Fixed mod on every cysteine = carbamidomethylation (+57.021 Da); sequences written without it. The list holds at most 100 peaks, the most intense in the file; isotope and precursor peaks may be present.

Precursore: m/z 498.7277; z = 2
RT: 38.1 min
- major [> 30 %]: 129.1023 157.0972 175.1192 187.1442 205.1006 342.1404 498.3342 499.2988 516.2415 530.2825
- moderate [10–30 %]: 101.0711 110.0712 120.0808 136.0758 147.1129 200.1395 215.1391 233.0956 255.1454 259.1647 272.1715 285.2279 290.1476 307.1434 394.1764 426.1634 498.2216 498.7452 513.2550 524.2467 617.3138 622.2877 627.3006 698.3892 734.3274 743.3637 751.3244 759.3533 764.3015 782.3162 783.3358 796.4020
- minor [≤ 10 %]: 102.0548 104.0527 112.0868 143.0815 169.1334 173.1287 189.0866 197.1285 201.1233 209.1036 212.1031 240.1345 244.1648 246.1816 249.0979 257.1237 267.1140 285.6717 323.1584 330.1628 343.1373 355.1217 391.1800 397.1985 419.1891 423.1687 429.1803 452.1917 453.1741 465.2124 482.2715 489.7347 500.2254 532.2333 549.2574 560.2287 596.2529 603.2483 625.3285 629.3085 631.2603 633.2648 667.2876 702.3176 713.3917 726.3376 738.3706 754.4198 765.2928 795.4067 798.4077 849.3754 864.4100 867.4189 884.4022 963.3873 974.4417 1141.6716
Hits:
1. TIDAMASCK - 99%
Elemental formula: C39H69N11O15S2
Calculated mass: 995.4416 Da
Precursor error: -0.8 ppm
Intensity explained: 19%
Neutral mass: 995.441 Da
Annotated peaks: 187.1442 -> a2, 129.1023 -> y1-H2O, 782.3162 -> y7, 147.1129 -> y1, 764.3015 -> y7-H2O, 394.1764 -> y3, 215.1391 -> b2, 307.1434 -> y2, 667.2876 -> y6, 104.0527 -> imm(M), 596.2529 -> y5, 465.2124 -> y4, 197.1285 -> b2-H2O, 765.2928 -> y7-NH3, 330.1628 -> b3

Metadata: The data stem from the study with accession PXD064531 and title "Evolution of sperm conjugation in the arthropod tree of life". Experimental condition: organism: Cuerna striata; material: spermatostyles (pooled from several males); extract: SDS-PAGE gel slice, in-gel tryptic digest; fraction: gel slice 2. Peptides were generated by digestion with trypsin. The instrument was Orbitrap Fusion Lumos.